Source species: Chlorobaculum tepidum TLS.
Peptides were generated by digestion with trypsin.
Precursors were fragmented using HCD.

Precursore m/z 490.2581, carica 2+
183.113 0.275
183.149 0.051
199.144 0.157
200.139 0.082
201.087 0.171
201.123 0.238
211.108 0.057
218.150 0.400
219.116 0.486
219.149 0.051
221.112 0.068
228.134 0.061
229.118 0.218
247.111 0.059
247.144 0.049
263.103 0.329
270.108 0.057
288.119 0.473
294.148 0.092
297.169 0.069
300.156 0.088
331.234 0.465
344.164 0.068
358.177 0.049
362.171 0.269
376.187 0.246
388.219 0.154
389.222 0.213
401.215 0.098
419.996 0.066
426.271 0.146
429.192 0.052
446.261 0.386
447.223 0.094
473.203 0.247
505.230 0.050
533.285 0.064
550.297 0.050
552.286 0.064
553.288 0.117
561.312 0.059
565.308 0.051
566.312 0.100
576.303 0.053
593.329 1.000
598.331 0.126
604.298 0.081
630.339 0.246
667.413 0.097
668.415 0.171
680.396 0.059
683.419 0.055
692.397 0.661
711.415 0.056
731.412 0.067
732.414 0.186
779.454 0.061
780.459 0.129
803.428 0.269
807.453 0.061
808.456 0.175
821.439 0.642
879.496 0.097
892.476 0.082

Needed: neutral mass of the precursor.
In daltons, 978.502, from (m/z − 1.00728) × 2.

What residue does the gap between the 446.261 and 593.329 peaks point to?
Gap of 147.068 observed, consistent with residue mass 147.068 for phenylalanine (F).

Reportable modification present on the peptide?
No, none.

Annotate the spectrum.
200.139 is y2-H2O, 201.087 is internal-AE, 201.123 is y2-NH3, 211.108 is internal-EV-H2O, 218.150 is y2, 219.149 is internal-VF-CO, 229.118 is internal-EV, 247.144 is internal-VF, 263.103 is internal-FD, 270.108 is b3-H2O, 288.119 is b3, 297.169 is y5++, 300.156 is internal-AEV, 331.234 is y3, 358.177 is internal-EVF-H2O, 362.171 is internal-VFD, 376.187 is internal-EVF, 446.261 is y4, 447.223 is internal-AEVF, 576.303 is y5-NH3, 593.329 is y5, 692.397 is y6, 803.428 is y7-H2O, 821.439 is y7, 892.476 is y8

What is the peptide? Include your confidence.
SAEVFDLAK
Chance of being right: 0.99

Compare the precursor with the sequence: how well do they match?
Using the theoretical m/z of 490.2584, one obtains an error of -0.6 ppm.

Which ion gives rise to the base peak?
The identity of the m/z 593.329 peak is y5: the last 5 residues (FDLAK), charge 1+.

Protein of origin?
Dihydrolipoyl dehydrogenase (lpd, Q8KCW2), residues 62 to 70.

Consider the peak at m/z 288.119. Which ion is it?
The ion at m/z 288.119 is b3, corresponding to the first 3 residues (SAE), charge 1+.